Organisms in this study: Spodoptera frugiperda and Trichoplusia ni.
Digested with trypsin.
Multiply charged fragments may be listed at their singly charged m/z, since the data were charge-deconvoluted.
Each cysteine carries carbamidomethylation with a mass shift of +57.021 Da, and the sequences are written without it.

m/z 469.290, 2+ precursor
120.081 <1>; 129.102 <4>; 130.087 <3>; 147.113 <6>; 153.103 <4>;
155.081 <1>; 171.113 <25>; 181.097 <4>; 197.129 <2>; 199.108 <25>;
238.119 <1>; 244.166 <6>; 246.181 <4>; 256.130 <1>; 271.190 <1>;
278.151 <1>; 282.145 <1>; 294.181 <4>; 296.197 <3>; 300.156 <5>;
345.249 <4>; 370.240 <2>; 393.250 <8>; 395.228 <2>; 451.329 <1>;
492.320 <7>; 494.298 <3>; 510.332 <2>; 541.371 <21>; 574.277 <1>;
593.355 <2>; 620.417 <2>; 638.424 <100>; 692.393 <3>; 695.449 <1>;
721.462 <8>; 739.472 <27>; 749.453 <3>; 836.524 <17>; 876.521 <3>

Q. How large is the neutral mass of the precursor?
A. Take the m/z, subtract 1.00728, multiply what remains by 2, and you get 936.565 Da.

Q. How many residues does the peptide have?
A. It contains 9 residues.

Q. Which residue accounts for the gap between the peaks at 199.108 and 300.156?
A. gap=101.048; residue=threonine (T); residue mass=101.048

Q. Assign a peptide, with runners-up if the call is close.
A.
#1 TPTPPVVVK [high, 99%]

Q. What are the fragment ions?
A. 129.102 = y1-18; 130.087 = y1-17; 147.113 = y1; 171.113 = a2; 181.097 = b2-18; 197.129 = PV internal; 199.108 = b2; 246.181 = y2; 271.190 = y5^2; 282.145 = b3-18; 294.181 = PPV internal; 296.197 = PVV internal; 300.156 = b3; 345.249 = y3; 370.240 = y7^2; 393.250 = PPVV internal; 395.228 = TPPV internal; 492.320 = PPVVV internal; 541.371 = y5; 638.424 = y6; 692.393 = b7; 721.462 = y7-18; 739.472 = y7; 836.524 = y8

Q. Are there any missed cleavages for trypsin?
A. No site was missed.

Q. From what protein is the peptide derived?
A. Protein 4.1 homolog isoform X1 (LOC118277426, A0A9R0DGM8, Spodoptera frugiperda), residues 2760 to 2768; the same sequence is also encoded elsewhere (other genes: 2).